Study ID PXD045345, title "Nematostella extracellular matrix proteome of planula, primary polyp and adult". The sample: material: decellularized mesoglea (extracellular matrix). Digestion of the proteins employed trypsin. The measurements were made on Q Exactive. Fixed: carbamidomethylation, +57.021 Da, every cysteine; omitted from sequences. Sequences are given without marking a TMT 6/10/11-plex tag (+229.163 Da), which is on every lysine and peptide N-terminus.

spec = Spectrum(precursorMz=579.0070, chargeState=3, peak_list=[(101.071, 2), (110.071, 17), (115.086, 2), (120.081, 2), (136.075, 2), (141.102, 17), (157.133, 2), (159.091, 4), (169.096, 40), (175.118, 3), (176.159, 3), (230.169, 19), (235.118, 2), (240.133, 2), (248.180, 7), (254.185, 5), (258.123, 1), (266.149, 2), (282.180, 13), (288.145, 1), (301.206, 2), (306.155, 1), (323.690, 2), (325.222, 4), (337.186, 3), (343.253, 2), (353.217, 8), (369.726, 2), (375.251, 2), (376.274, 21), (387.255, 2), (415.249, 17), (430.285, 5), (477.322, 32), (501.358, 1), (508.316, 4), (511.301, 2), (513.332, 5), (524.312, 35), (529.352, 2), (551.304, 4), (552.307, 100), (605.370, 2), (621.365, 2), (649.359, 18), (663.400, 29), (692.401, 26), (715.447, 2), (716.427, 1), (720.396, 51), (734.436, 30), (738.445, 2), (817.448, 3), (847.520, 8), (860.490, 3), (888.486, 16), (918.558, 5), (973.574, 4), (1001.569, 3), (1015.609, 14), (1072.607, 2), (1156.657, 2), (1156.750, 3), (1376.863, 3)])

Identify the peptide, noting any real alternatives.
AGGHPAPAIAWTK
Chance of being right: 99%

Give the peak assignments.
imm H (110.071) | internal PA-CO (141.102) | imm W (159.091) | internal PA (169.096) | whole tag (230.169) | internal HP (235.118) | internal APA (240.133) | internal AW (258.123) | internal PAP (266.149) | internal PAI (282.180) | b_1 (301.206) | internal HPA (306.155) | y_3-NH3^2 (323.690) | internal PAPA (337.186) | internal APAI (353.217) | y_1 (376.274) | a_3 (387.255) | b_3 (415.249) | y_2 (477.322) | a_4 (524.312) | b_4 (552.307) | a_5 (621.365) | b_5 (649.359) | y_3 (663.400) | a_6 (692.401) | y_4-H2O (716.427) | b_6 (720.396) | y_4 (734.436) | b_7 (817.448) | y_5 (847.520) | a_8 (860.490) | b_8 (888.486) | y_6 (918.558) | a_9 (973.574) | b_9 (1001.569) | y_7 (1015.609) | b_10 (1072.607)

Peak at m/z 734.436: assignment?
m/z 734.436 is identified as y_4, representing the last 4 residues (AWTK), charge 1+.

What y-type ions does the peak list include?
y1, y2, y3, y4, y5, y6 and y7.